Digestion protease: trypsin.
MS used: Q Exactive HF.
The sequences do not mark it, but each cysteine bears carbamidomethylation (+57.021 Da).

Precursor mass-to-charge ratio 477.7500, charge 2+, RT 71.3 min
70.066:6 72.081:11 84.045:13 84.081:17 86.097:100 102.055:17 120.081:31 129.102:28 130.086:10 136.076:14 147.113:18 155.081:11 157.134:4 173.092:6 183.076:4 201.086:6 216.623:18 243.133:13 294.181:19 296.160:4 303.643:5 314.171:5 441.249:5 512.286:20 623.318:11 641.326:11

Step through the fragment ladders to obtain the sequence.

In neutral form, the 2+ precursor at m/z 477.7500 has a mass of 953.485 Da.

The y series goes from the C-terminus, and its starting value is water plus a proton (19.018):
y1 147.113: +128.095 = K
y2 294.181: +147.068 = F
y3 441.249: +147.068 = F
y4 512.286: +71.037 = A
y5 641.326: +129.040 = E
The last y ion falls 313.17 short of MH+, which corresponds to a stretch of undetermined residues

The b ions, taken from the N-terminus, build up from a proton (1.007):
b2 201.086: +200.079 = possibly A + E (order not shown)
b3 314.171: +113.085 = L/I

Sequence with mass gaps: <200.079>LEAFFK. I and L are not distinguished.

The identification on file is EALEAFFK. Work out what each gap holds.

Gap 200.079 -> EA (200.080)
Whole peptide: calculated 953.486 Da, measured 953.485.

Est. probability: 0.99
Interpreted peaks: y1 at 147.113, y2 at 294.181, y3 at 441.249, y4 at 512.286, y5 at 641.326, b2 at 201.086, b3 at 314.171, y1-H2O at 129.102, y1-NH3 at 130.086, y5-H2O at 623.318, b2-H2O at 183.076, b3-H2O at 296.160, a1 at 102.055, a2 at 173.092, internal-LE at 243.133, Imm-E-H2O at 84.045, Imm-K-NH3 at 84.081, Imm-L/I at 86.097, Imm-F at 120.081